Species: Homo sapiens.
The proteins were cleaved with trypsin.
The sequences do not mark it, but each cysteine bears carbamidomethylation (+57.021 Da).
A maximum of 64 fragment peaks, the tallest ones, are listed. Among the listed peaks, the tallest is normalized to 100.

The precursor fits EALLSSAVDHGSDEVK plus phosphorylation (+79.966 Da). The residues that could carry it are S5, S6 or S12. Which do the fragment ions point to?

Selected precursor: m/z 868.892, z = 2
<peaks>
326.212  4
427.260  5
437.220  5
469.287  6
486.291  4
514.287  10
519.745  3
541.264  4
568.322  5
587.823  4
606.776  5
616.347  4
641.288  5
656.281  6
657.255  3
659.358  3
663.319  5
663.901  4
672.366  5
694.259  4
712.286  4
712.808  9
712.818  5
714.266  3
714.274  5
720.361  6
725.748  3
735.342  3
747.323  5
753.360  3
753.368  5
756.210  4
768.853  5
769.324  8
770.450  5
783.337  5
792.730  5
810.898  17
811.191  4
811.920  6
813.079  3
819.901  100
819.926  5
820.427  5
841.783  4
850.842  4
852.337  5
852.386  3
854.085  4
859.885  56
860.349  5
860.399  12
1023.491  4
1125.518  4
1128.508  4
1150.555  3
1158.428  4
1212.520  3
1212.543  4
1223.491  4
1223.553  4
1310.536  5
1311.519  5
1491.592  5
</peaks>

Evidence: b7 at 672.366, y6 at 714.274 and b10 at 1023.491. Fits S12. Does not fit S6. The ion evidence from b5 at 514.287, b7 at 672.366 and y6 at 714.274 matches a modified S12 and not a modification on S5. S12 carries the modification: EALLSSAVDHGS[+79.9663]DEVK.

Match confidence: high, 99%
What each peak is:
precursor-H3PO4(2+)	819.901
precursor-H2O(2+)	859.885
b5	514.287
y12-H3PO4(2+)	606.776
b7	672.366
y14(2+)	768.853
b4	427.260
y13-H3PO4(2+)	663.319
b14	1491.592
y6	714.274
y12	1310.536
y12-H3PO4	1212.543
y11-H3PO4	1125.518
y11	1223.491
a5	486.291
b10	1023.491
y10-H3PO4(2+)	519.745
y7-H3PO4	753.360
y5	657.255